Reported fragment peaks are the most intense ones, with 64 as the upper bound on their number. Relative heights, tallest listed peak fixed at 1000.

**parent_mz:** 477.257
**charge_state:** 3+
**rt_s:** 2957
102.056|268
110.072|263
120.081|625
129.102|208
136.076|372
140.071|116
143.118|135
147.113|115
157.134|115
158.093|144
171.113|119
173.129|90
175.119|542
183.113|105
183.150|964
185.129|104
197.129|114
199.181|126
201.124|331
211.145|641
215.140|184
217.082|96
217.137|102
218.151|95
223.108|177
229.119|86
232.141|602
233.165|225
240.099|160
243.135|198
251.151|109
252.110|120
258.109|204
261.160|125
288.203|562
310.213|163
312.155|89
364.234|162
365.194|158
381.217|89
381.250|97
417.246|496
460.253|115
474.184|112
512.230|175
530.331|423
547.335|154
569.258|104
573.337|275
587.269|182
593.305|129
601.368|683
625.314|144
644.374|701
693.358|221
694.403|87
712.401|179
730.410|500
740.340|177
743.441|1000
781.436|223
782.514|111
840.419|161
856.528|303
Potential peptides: {"LSEQELEALELR": "near certain, 99%"}
Modified residues: none | Elemental formula: C61H104N16O23 | Matched intensity: 30% | Bond coverage: 8 of 11 | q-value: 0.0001 | Protein: RNA-binding protein 5 (RBM5, P52756) | Protein's organism: Homo sapiens | Measured neutral mass: 1428.749 Da
Ions assigned: 102.056 [Imm-E] | 158.093 [y1-NH3] | 173.129 [a2] | 175.119 [y1] | 183.113 [b2-H2O] | 201.124 [b2] | 288.203 [y2] | 312.155 [b3-H2O] | 417.246 [y3] | 474.184 [SEQE internal] | 530.331 [y4] | 569.258 [b5-H2O] | 587.269 [b5] | 601.368 [y5] | 712.401 [y6-H2O] | 730.410 [y6]

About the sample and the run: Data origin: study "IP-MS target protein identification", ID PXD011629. The sample: material: SDS-PAGE gel band of immunoprecipitate; treatment: immunoprecipitation with monoclonal antibody; extract: antibody pull-down, in-gel digest. The protease here was trypsin. Fragmentation | HCD.